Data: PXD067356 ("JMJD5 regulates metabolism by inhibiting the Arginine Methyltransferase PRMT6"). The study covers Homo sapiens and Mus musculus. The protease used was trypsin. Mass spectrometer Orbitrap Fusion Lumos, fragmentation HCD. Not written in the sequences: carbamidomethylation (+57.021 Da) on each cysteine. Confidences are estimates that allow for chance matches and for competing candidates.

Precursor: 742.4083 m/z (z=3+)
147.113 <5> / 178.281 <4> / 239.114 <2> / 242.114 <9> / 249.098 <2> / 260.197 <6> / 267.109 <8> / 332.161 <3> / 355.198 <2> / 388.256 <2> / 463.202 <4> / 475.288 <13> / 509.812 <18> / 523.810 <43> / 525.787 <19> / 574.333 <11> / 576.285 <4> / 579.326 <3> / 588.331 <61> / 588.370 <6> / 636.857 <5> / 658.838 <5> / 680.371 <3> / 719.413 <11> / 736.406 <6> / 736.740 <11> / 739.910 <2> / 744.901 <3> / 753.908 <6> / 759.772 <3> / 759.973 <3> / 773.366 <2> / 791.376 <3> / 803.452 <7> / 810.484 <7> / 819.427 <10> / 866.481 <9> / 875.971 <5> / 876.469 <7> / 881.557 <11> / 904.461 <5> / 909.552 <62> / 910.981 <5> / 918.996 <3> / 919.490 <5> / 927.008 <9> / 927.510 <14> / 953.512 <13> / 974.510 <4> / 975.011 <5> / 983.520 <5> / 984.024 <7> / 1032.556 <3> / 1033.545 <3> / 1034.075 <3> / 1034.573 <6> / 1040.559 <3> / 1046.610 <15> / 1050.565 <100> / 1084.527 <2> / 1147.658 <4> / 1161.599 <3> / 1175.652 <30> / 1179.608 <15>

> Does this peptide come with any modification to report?
No, there is none to report.

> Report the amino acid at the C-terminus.
K = lysine.

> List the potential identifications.
GTTLPRIAVHEPSFMISQLK (prob. 99%)

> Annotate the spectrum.
147.113 (y1+); 260.197 (y2+); 388.256 (y3+); 475.288 (y4+); 588.370 (y5+); 719.413 (y6+); 866.481 (y7+); 953.512 (y8+); 1050.565 (y9+); 525.787 (y9++); 1179.608 (y10+); 658.838 (y11++); 927.008 (y16++); 1034.075 (y18++); 810.484 (b8+); 909.552 (b9+); 1046.610 (b10+); 523.810 (b10++); 1175.652 (b11+); 588.331 (b11++); 636.857 (b12++); 680.371 (b13++); 753.908 (b14++); 819.427 (b15++); 875.971 (b16++); 919.490 (b17++); 983.520 (b18++); 1032.556 (y9-H2O+); 1033.545 (y9-NH3+); 1161.599 (y10-H2O+); 242.114 (b3-H2O+); 355.198 (b4-H2O+); 579.326 (b11-H2O++); 744.901 (b14-H2O++); 910.981 (b17-NH3++); 974.510 (b18-H2O++); 881.557 (a9+); 1147.658 (a11+); 736.406 (prec-H2O+++); 736.740 (prec-NH3+++); 239.114 (HE-CO internal); 249.098 (HE-H2O internal); 267.109 (HE internal); 332.161 (PSF internal); 463.202 (PSFM internal); 576.285 (PSFMI internal); 876.469 (b16++ M+1); 927.510 (y16++ M+1); 975.011 (b18-H2O++ M+1); 984.024 (b18++ M+1); 1034.573 (y18++ M+1)

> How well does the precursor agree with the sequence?
Calc. m/z 742.4085, error -0.3 ppm.

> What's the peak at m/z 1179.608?
The peak at m/z 1179.608 belongs to y10+, i.e. the last 10 residues (EPSFMISQLK), charge 1+.

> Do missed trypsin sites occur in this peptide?
1 altogether: after R6.

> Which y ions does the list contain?
y1, y2, y3, y4, y5, y6, y7, y8, y9, y10, y11, y16 and y18.